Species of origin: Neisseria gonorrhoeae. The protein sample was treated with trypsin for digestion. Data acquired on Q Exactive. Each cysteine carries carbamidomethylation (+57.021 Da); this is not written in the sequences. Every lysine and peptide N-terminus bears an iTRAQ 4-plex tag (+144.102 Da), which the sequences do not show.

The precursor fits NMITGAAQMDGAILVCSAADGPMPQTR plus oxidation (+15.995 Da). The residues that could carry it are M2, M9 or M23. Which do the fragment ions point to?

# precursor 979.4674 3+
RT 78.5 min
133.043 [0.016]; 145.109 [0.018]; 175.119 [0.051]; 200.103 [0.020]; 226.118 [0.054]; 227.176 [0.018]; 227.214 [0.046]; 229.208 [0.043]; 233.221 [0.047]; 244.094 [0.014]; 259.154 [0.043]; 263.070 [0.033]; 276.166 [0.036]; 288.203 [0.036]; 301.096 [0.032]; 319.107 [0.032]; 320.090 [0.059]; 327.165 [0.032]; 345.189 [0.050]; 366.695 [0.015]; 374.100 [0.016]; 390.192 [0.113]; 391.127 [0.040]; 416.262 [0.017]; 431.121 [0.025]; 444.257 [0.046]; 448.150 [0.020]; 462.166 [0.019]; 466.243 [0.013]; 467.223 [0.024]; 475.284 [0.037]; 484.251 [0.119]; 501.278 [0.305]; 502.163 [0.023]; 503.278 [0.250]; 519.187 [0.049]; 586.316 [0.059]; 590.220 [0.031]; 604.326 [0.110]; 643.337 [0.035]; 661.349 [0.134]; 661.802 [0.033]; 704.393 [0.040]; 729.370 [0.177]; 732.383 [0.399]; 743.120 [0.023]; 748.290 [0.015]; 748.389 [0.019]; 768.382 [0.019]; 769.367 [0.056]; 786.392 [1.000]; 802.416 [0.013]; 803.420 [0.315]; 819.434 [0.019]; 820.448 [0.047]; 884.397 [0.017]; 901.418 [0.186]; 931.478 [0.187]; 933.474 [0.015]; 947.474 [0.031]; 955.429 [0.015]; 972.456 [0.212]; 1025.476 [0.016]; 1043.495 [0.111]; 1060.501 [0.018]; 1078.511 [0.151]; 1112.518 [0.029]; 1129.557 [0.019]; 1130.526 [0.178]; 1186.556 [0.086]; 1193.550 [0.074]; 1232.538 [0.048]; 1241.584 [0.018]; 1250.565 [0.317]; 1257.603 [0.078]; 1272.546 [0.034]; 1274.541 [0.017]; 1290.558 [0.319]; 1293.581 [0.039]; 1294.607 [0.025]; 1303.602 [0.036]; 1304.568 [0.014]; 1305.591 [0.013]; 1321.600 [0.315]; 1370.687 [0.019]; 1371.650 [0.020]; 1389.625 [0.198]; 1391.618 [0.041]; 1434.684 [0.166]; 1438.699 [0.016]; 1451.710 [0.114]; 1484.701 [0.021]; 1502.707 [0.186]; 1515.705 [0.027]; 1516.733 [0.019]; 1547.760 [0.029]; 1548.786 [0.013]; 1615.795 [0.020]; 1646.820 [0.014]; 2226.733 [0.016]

b3+ at 503.278, b6+ at 732.383 and b7+ at 803.420: consistent with M9, not with M2. Checked against b11+ at 1250.565, y12+ at 1290.558 and b12+ at 1321.600: M9 fits, no fit for M23. site: M9 | peptide: NMITGAAQM(+15.99)DGAILVCSAADGPMPQTR.

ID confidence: very high
Ion assignments: y7+ = 786.392, b6+ = 732.383, y12+ = 1290.558, b11+ = 1250.565, b7+ = 803.420, b12+ = 1321.600, y4+ = 501.278, b3+ = 503.278, y9+ = 972.456, y13+ = 1389.625, b8+ = 931.478, y14+ = 1502.707, y8+ = 901.418, y11+ = 1130.526, y6+ = 729.370, b13+ = 1434.684, b9+ = 1078.511, b5+ = 661.349, y4-NH3+ = 484.251, b2+ = 390.192, y10+ = 1043.495, b4+ = 604.326, b11-CH4SO+ = 1186.556, b12-CH4SO+ = 1257.603, b10+ = 1193.550, b4-H2O+ = 586.316, internal-M(+15.99)DG = 320.090, y7-NH3+ = 769.367, internal-PQ = 226.118, y1+ = 175.119, b1+ = 259.154, internal-QM(+15.99)D = 391.127, a6+ = 704.393, a3+ = 475.284, y2+ = 276.166, b5-H2O+ = 643.337, y12-H2O+ = 1272.546, internal-M(+15.99)D = 263.070, internal-CSA = 319.107, internal-CSA-H2O = 301.096, internal-PQT = 327.165, y11-H2O+ = 1112.518, b14+ = 1547.760, y14-H2O+ = 1484.701, internal-AQ = 200.103, y15+ = 1615.795, internal-QM(+15.99)DG = 448.150, b13-CH4SO+ = 1370.687, internal-AQM(+15.99)D = 462.166, y7-H2O+ = 768.382, b9-H2O+ = 1060.501, internal-IL = 227.176, cleaved tag = 145.109, y8-NH3+ = 884.397, Imm-C(cam) = 133.043, y10-H2O+ = 1025.476, y9-NH3+ = 955.429, internal-DGA = 244.094, b12-NH3+ = 1304.568